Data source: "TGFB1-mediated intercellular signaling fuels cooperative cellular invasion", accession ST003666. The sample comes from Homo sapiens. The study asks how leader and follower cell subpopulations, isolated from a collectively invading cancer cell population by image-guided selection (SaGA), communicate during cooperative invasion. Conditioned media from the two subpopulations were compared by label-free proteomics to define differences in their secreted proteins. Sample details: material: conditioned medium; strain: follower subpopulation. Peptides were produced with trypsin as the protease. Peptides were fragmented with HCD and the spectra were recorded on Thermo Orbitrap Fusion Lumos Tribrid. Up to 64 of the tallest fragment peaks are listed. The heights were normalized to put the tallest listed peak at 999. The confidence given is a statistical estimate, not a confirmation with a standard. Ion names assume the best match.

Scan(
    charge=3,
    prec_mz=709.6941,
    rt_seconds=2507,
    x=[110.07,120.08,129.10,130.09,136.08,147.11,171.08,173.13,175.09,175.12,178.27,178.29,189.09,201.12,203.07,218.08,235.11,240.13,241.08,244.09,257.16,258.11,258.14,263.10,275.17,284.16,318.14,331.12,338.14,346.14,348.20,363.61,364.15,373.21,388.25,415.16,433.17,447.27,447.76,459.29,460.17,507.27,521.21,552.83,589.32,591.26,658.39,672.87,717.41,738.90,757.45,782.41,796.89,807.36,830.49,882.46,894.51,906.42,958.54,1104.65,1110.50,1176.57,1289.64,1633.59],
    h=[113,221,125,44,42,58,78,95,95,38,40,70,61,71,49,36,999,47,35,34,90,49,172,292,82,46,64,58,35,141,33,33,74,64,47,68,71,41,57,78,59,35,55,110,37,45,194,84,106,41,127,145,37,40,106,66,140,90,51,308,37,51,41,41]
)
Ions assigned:
147.11  y1 +K
275.17  y2 +Q
388.25  y3 +L
459.29  y4 +A
658.39  y6 +AQ
757.45  y7 +V
894.51  y8 +H
447.76  y8^2
1104.65  y10 +PL
552.83  y10^2
738.90  y13^2 +DQE
782.41  y14^2 +S
882.46  y16^2 +SL
263.10  b2 +DF
364.15  b3 +T
129.10  y1-H2O
130.09  y1-NH3
257.16  y2-H2O
258.14  y2-NH3
672.87  y12-NH3^2
346.14  b3-H2O
433.17  b4-H2O
235.11  a2
171.08  TS-H2O internal
173.13  SL-CO internal
189.09  TS internal
201.12  SL internal
203.07  SD internal
244.09  DQ internal
258.11  QE internal
331.12  SDQ internal
348.20  PLH internal
447.27  PLHV internal
110.07  imm(H)
120.08  imm(F)
Peptide: DFTSLSDQEPLHVAQALQK (99%)
Elemental formula: C93H147N25O32
Theoretical neutral mass: 2126.0644 Da
Precursor mass error: -1.8 ppm
Matched intensity: 74%
Bond coverage: 12 of 18
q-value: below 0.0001
Protein match: Plasminogen activator inhibitor 1 (SERPINE1, P05121)
Protein's organism: Homo sapiens
Order not shown by the fragments: D1-F2, S4-L5, D7-E9, P10-L11, A14-Q15